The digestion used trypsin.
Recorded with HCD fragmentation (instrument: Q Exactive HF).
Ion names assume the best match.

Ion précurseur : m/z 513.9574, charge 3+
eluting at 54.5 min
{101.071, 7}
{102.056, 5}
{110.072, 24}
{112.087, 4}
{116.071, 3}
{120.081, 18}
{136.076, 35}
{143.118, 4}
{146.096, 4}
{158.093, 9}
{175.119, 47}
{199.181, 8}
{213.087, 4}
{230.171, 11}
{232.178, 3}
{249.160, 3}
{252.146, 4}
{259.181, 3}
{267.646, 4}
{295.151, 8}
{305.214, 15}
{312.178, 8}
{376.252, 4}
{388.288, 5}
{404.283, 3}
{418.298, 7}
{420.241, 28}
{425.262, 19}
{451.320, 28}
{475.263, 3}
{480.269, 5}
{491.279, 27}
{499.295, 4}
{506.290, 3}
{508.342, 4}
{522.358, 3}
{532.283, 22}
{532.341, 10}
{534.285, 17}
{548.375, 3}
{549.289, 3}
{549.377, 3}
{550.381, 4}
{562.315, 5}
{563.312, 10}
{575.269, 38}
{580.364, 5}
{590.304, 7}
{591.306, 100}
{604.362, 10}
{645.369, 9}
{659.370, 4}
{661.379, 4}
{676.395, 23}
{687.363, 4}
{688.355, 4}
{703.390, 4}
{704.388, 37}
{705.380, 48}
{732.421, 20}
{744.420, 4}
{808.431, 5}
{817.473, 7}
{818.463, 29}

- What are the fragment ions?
  immonium Q at 101.071 | immonium R-NH3 at 112.087 | immonium Y at 136.076 | y1-NH3 at 158.093 | y1 at 175.119 | cleaved tag at 305.214 | b1 at 376.252 | y4 at 475.263 | b2 at 491.279 | y5 at 532.283 | b3 at 604.362 | y6 at 645.369 | b4 at 732.421 | y7 at 808.431

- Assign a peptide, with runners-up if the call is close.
  [TMTpro]-ADLQYIGVSNR
How sure: 90%
Lower-ranked matches: none

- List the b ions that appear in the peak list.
  b1, b2, b3 and b4.

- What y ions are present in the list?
  y1, y4, y5, y6 and y7.

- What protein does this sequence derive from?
  Snurportin-1 (At4g24880, Q93ZD6), residues 360 to 370 (not unique: other genes encoding it, 2).

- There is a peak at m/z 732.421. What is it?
  mz=732.421; ion=b4; description=the first 4 residues (ADLQ), charge 1+